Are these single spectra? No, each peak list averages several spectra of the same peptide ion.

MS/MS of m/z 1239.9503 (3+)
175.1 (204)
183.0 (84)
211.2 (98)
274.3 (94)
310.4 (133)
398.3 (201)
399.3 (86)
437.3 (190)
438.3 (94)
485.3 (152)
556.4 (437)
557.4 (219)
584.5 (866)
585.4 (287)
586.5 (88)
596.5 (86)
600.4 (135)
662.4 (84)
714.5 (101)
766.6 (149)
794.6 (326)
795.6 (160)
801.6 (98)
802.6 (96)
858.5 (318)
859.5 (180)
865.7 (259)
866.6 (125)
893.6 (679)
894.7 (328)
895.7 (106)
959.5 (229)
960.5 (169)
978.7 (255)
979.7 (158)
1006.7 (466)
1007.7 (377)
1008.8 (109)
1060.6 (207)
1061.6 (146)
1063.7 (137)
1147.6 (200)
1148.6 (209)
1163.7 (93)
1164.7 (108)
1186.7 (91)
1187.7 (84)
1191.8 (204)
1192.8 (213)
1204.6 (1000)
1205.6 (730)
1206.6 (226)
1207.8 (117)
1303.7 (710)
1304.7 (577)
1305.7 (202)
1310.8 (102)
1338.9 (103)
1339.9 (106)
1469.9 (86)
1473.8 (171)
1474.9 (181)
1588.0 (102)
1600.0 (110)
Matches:
#1 RIQSVPLVIGQFMEM[Oxidation]VDGNNGIVGSTTGSNYYVR: 75%
#2 RIQSVPLVIGQFM[Oxidation]EMVDGNNGIVGSTTGSNYYVR: 25%
Positional isomers that this scan does not fully resolve.
Assignments (top candidate): 175.1 is y1 | 274.3 is y2 | 398.3 is b3 | 437.3 is y3 | 485.3 is b4 | 556.4 is a5 | 584.5 is b5 | 585.4 is b5 isotope | 596.5 is b11^2 | 600.4 is y4 | 714.5 is y5 | 794.6 is b7 | 795.6 is b7 isotope | 801.6 is y6 | 858.5 is y7 | 859.5 is y7 isotope | 865.7 is a8 | 893.6 is b8 | 894.7 is b8 isotope | 959.5 is y8 | 960.5 is y8 isotope | 978.7 is a9 or y19-17^2 | 1006.7 is b9 | 1007.7 is b9 isotope | 1060.6 is y9 | 1061.6 is y9 isotope | 1063.7 is b10 | 1147.6 is y10 | 1186.7 is y11-18 | 1187.7 is y11-18 isotope | 1191.8 is b11 | 1204.6 is y11 | 1205.6 is y11 isotope | 1303.7 is y12 | 1304.7 is y12 isotope | 1310.8 is a12 | 1338.9 is b12 | 1339.9 is b12 isotope | 1469.9 is b13 | 1473.8 is y14 | 1474.9 is y14 isotope | 1588.0 is y15

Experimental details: In terms of species, the sample is from Zea mays. Which fragmentation method? HCD. Fragments were measured at unit resolution, so match them within 0.5 m/z.